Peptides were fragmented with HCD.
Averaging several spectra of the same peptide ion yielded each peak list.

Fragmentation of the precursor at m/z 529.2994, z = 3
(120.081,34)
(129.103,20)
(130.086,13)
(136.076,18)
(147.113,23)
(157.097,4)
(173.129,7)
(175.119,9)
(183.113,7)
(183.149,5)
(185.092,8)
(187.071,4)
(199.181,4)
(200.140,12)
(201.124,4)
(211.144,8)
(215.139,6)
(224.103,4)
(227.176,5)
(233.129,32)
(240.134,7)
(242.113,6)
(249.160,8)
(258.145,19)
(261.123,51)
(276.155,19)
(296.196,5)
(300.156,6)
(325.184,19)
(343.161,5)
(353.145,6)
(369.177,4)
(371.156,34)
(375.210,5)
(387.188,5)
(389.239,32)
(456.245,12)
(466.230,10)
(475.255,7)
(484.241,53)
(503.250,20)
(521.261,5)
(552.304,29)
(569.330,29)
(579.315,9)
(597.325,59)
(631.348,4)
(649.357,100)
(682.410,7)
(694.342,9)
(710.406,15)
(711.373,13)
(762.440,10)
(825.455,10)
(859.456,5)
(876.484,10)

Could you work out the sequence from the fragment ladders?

A precursor at m/z 529.2994 with charge 3+ means a neutral mass of 1584.876 Da.

y-ion series, C-terminus onward, starting at 19.018 (water plus a proton):
y1 147.113: +128.095 = K
y2 276.155: +129.042 = E
y3 389.239: +113.084 = L/I
y4 552.304: +163.065 = Y
y5 649.357: +97.053 = P
y6 762.440: +113.083 = L/I
y7 876.484: +114.044 = N
Subtracting the last y ion from MH+: 709.40 = a gap that this step does not resolve

b-ion series, N-terminus onward, starting at 1.007 (a proton):
b2 211.144: +210.137 = possibly L/I + P (order not shown)
b? 484.241: +273.097 = possibly S + W (order not shown)
b? 597.325: +113.084 = L/I
b? 710.406: +113.081 = L/I

What the steps support is (210.137 Da)(273.097 Da)LLNLPYLEK; they leave the rest open. Read L as L or I.

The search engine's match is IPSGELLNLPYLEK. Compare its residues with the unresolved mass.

IP accounts for the 210.137 gap (calc. 210.137).
SGE accounts for the 273.097 gap (calc. 273.096).
Its calculated mass is 1584.876 Da, and the precursor gives 1584.876.

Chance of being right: 0.99
Assignments: {"y1-H2O": 129.103, "y1-NH3": 130.086, "Y immonium": 136.076, "y1": 147.113, "internal PS-CO": 157.097, "a2": 183.149, "internal PS": 185.092, "internal GE": 187.071, "internal LL-CO": 199.181, "b2": 211.144, "internal PSG-H2O": 224.103, "internal LL": 227.176, "internal PY-CO": 233.129, "internal PSG": 242.113, "y2-H2O": 258.145, "internal PY": 261.123, "y2": 276.155, "internal GEL": 300.156, "y5^2+": 325.184, "internal PSGE": 371.156, "internal SGEL": 387.188, "y3": 389.239, "a5": 456.245, "b5-H2O": 466.230, "b5": 484.241, "internal PYLE": 503.250, "y4": 552.304, "a6": 569.330, "b6-H2O": 579.315, "b6": 597.325, "y5-H2O": 631.348, "y5": 649.357, "a7": 682.410, "b7": 710.406, "y6": 762.440, "y7-NH3": 859.456, "y7": 876.484}